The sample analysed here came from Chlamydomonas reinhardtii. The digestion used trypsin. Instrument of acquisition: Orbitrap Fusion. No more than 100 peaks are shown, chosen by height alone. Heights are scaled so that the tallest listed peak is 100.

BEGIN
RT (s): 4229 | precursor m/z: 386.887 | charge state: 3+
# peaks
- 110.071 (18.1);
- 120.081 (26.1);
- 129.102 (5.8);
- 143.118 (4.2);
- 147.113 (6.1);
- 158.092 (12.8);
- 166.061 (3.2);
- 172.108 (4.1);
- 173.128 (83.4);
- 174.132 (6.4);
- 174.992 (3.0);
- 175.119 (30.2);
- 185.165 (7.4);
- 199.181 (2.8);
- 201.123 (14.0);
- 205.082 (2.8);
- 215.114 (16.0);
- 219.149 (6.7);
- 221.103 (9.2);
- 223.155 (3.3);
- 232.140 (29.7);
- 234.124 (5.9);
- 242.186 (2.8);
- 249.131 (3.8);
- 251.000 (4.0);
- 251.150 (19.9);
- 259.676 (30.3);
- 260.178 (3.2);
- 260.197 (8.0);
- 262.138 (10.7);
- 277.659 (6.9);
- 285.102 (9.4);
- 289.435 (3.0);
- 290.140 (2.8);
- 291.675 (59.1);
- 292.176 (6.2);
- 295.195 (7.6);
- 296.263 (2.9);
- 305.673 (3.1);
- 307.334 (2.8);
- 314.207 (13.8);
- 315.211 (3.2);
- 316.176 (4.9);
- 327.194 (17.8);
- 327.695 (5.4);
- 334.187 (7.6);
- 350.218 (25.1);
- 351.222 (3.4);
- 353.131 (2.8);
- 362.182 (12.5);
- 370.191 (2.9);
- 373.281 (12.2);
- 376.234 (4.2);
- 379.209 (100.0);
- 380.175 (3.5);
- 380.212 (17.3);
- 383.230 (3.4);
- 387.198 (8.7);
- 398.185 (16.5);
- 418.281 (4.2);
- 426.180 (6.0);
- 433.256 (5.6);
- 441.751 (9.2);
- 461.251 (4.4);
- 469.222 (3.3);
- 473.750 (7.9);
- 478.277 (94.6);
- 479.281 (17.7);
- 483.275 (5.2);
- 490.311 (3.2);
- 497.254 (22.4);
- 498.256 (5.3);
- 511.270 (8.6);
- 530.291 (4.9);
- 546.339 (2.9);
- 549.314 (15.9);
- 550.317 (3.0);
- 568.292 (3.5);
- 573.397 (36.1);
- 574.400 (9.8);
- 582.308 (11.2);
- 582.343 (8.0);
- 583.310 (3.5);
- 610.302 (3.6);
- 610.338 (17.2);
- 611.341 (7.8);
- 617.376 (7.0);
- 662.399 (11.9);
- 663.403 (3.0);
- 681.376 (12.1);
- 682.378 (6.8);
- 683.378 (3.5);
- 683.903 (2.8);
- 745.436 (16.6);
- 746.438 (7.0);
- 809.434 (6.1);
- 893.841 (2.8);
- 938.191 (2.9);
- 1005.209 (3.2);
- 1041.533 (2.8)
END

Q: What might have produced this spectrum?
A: VLHM[Oxidation]LAVFGR
Est. probability: 99%

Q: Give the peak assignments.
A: 110.071 is immonium H | 120.081 is immonium F | 158.092 is y1-NH3 | 175.119 is y1 | 185.165 is a2 | 215.114 is y2-NH3 | 223.155 is int(LH-CO) | 232.140 is y2 | 249.131 is b4++ | 251.150 is int(LH) | 285.102 is int(HM[Oxidation]) | 305.673 is b5++ | 350.218 is b3 | 351.222 is b3 M+1 | 362.182 is y3-NH3 | 379.209 is y3 | 380.212 is y3 M+1 | 398.185 is int(LHM[Oxidation]) | 433.256 is b4-CH4SO | 441.751 is y8-CH4SO++ | 461.251 is y4-NH3 | 469.222 is int(HM[Oxidation]LA) | 473.750 is y8++ | 478.277 is y4 | 479.281 is y4 M+1 | 497.254 is b4 | 498.256 is b4 M+1 | 511.270 is int(LHM[Oxidation]L) | 530.291 is y9++ | 546.339 is b5-CH4SO | 549.314 is y5 | 550.317 is y5 M+1 | 582.343 is a5 | 610.338 is b5 | 611.341 is b5 M+1 | 617.376 is b6-CH4SO | 662.399 is y6 | 663.403 is y6 M+1 | 681.376 is b6 | 682.378 is b6 M+1 | 683.378 is b6 M+2 | 745.436 is y7-CH4SO | 746.438 is y7-CH4SO M+1 | 809.434 is y7